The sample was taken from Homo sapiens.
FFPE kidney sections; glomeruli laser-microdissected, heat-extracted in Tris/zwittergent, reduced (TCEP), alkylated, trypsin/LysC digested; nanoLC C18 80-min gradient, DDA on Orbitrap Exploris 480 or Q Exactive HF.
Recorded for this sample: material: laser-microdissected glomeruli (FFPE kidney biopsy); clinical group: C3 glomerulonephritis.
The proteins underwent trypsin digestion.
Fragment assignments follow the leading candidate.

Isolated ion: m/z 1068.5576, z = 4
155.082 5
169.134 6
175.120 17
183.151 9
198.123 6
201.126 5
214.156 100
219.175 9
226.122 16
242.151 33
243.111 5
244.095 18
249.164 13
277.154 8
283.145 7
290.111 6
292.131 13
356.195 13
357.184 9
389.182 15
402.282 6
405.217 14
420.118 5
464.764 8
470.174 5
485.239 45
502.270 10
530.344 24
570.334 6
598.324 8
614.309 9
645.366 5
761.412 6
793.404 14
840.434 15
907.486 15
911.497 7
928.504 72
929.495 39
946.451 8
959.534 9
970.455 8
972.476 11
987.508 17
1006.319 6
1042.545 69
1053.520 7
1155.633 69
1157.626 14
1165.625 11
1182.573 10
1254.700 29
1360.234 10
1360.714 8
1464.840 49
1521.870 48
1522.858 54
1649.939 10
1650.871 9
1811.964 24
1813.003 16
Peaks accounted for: 155.08 = int. GP, 175.12 = y1, 198.12 = int. PQ-CO, 214.16 = a2, 226.12 = int. PQ, 242.15 = b2, 243.11 = int. NQ, 244.10 = int. NE, 292.13 = int. YQ, 356.20 = b3, 389.18 = int. PQY, 402.28 = y3, 405.22 = int. QYL, 464.76 = y7^2, 485.24 = b4, 502.27 = int. PQYL, 530.34 = y4, 598.32 = b5, 645.37 = y5, 840.43 = b7, 911.50 = y7-NH3, 928.50 = y7, 970.46 = b8-NH3, 987.51 = b8, 1042.55 = y8, 1155.63 = y9, 1165.63 = y19^2, 1254.70 = y10, 1464.84 = y12, 1521.87 = y13, 1649.94 = y14, 1650.87 = b13, 1813.00 = y15
Best candidate: [Carbamidomethyl]-ALNEINQFYQKFPQYLQYLYQGPIVLNPWDQVKR
How sure: 75%
Not ruled out: another sequence or form [25%]